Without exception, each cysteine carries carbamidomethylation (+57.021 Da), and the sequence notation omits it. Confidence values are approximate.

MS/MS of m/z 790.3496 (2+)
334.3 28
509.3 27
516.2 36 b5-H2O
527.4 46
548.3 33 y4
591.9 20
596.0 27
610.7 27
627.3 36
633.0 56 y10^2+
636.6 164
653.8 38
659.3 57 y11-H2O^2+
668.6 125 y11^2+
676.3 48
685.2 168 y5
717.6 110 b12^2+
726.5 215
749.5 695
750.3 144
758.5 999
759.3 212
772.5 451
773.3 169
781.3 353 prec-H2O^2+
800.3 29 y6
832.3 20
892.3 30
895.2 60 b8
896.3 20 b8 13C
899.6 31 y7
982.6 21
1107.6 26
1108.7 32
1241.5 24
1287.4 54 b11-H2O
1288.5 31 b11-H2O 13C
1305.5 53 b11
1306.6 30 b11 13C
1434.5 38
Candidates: {"EDAM[+15.9949]AM[+15.9949]VDHCLKK": 0.99}
Modifications: oxidation on M4 and oxidation on M6 | Molecular formula: C63H106N18O23S3 | Mass error: +0.4 ppm | Share of listed intensity explained: 26% | Bonds covered: 8 of 12 | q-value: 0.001 | Protein: Matrin-3 (MATR3, P43243) | Location: 543-555

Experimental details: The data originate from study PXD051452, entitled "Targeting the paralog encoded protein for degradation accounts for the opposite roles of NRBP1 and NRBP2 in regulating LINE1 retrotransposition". The specimen is from Homo sapiens. Recorded for this sample: strain: MCF-7; material: cells; extract: immunoprecipitate, in-gel trypsin digest. The proteins were cleaved with trypsin. MS2 resolution: low (0.5 m/z tolerance).